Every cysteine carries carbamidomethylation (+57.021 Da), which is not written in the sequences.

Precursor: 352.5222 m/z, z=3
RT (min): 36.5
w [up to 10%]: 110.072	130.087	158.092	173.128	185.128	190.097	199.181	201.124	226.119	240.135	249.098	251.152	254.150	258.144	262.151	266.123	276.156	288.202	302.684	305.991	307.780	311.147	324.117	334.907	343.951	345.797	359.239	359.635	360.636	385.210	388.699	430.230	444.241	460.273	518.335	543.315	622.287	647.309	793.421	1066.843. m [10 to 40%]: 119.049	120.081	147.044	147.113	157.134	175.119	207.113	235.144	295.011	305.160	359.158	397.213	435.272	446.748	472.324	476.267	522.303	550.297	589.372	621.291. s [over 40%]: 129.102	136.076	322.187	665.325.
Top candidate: YVKDDIFR
Reliability: secure
Formula: C49H74N12O14
Theoretical neutral mass: 1054.5447 Da
Bond coverage: 7 of 7
Organism: Homo sapiens
Order not fixed by the main ion series: none
Labelled peaks: 120.081: F immonium, 136.076: Y immonium, 158.092: y1-17, 175.119: y1, 235.144: a2, 305.160: y2-17, 311.147: b5^2, 322.187: y2, 359.158: KDD internal, 388.699: y6-17^2, 397.213: y6^2, 435.272: y3, 446.748: y7^2, 550.297: y4, 621.291: b5, 647.309: y5-18, 665.325: y5, 793.421: y6

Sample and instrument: Sample organism: Homo sapiens. Fragmentation = HCD.